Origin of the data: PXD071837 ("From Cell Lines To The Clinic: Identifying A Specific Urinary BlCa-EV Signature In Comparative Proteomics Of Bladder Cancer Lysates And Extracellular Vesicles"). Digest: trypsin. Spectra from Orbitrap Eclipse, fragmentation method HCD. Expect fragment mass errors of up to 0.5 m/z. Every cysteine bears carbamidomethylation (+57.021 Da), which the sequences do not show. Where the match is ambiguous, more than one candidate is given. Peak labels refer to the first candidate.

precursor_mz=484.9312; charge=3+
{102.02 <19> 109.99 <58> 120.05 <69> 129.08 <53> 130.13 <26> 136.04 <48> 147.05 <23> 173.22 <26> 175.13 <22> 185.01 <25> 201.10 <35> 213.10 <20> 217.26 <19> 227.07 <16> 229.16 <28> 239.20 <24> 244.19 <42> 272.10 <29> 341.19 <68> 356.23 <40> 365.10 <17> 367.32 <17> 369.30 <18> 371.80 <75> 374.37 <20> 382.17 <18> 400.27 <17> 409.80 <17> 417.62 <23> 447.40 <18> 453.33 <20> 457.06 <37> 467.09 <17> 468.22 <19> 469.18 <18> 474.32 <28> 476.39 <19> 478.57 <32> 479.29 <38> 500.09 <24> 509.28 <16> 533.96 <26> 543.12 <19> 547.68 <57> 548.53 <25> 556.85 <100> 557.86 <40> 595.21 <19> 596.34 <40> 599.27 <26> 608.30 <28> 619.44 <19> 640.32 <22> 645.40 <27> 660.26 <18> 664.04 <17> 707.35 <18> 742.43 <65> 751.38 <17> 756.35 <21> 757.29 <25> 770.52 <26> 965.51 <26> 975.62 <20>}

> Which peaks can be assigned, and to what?
109.99: immonium H | 120.05: immonium F | 129.08: y1-H2O | 147.05: y1 | 227.07: y2-NH3 | 239.20: b2 | 244.19: y2 | 341.19: y3 | 367.32: b6++ or b3 | 371.80: b9+++ | 417.62: b7++ | 474.32: b8-H2O++ | 479.29: precursor-H2O+++ | 556.85: b9++ | 596.34: b10-H2O++ | 608.30: y10++ or a5 | 619.44: y5 | 965.51: b8

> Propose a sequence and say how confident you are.
HTQIRPTMFPPK (99%)

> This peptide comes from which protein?
RNA cytosine C(5)-methyltransferase NSUN2 (NSUN2, Q08J23), residues 385 to 396.

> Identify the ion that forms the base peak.
mz=556.85; ion=b9++; description=the first 9 residues (HTQIRPTMF), charge 2+

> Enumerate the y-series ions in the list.
y1, y2, y3 and y5.

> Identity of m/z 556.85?
The ion b9++ gives the peak at m/z 556.85; it corresponds to the first 9 residues (HTQIRPTMF), charge 2+.